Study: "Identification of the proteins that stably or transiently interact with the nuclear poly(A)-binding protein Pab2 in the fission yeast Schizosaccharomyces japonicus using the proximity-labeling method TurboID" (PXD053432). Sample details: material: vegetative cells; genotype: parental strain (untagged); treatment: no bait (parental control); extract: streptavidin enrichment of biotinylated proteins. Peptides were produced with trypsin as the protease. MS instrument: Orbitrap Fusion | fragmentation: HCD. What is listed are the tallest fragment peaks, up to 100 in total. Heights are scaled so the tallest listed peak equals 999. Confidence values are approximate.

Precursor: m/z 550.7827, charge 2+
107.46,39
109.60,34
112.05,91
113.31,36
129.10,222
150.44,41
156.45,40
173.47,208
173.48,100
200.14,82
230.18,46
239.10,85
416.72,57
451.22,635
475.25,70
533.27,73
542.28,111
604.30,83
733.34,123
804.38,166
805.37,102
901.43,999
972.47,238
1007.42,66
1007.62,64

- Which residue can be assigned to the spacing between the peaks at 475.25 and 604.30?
  The step is 129.05; glutamate (E) has residue mass 129.04 and matches it.

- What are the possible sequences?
  KAPAEEGPSSK
ID confidence: secure, 99%

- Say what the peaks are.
  475.25 (y5), 604.30 (y6), 733.34 (y7), 804.38 (y8), 901.43 (y9), 451.22 (y9 2+), 972.47 (y10), 200.14 (b2), 129.10 (y1-H2O)

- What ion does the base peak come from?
  It is y9 at m/z 901.43: the last 9 residues (PAEEGPSSK), charge 1+.

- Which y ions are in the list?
  y5, y6, y7, y8, y9 and y10.